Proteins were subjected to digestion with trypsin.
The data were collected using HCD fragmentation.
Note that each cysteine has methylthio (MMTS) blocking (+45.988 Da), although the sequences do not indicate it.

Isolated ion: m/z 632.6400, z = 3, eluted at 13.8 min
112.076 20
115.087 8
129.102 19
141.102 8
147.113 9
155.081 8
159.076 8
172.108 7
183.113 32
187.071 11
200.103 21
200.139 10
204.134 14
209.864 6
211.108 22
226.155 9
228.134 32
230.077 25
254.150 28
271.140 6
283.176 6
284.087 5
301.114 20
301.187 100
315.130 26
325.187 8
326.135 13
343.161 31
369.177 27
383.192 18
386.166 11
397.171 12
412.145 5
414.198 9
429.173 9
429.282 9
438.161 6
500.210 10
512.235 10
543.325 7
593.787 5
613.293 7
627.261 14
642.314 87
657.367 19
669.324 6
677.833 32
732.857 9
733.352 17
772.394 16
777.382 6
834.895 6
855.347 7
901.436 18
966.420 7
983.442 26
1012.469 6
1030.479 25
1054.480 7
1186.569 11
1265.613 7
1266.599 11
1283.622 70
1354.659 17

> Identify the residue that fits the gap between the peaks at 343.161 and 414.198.
Difference 71.037, in line with alanine (A) (residue mass 71.037).

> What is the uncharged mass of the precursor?
Result 1894.898 Da; calc: (m/z − 1.00728) × 3.

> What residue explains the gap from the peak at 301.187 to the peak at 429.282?
That is a gap of 128.095, so it matches lysine (K) (residue mass 128.095).

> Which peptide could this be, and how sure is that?
LNDAQAPK[+27.9949]EEDNNKPGK - highly likely

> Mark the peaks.
301.187 y3; 642.314 y11(2+); 1283.622 y11; 677.833 y12(2+); 228.134 b2; 343.161 b3; 254.150 int(PK[+27.9949]); 315.130 int(DAQ); 1030.479 y9; 230.077 int(ND); 211.108 b2-NH3; 200.103 int(AQ); 301.114 int(NDA); 129.102 y1-H2O; 657.367 y6; 901.436 y8; 383.192 int(PK[+27.9949]E); 1354.659 y12; 733.352 y13-NH3(2+); 772.394 y7; 627.261 int(PK[+27.9949]EED); 204.134 y2; 326.135 b3-NH3; 397.171 b4-NH3; 1186.569 y10; 386.166 int(DAQA); 187.071 int(DA); 1266.599 y11-NH3; 200.139 a2; 512.235 int(PK[+27.9949]EE); 226.155 int(KP); 147.113 y1; 732.857 y13-H2O(2+); 429.282 y4; 414.198 b4; 429.173 int(NDAQ); 325.187 int(APK[+27.9949]); 155.081 int(PG); 159.076 int(DA-CO); 172.108 int(AQ-CO); 1265.613 y11-H2O; 543.325 y5; 613.293 b6; 283.176 y3-H2O; 271.140 int(AQA); 834.895 y15(2+); 669.324 y12-NH3(2+); 1012.469 y9-H2O; 777.382 y14(2+); 593.787 y10(2+)

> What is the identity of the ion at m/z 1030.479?
m/z 1030.479 = y9; the last 9 residues (EEDNNKPGK), charge 1+.

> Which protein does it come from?
Immunoglobulin G-binding protein A (spa, P38507, Staphylococcus aureus), residues 320 to 336.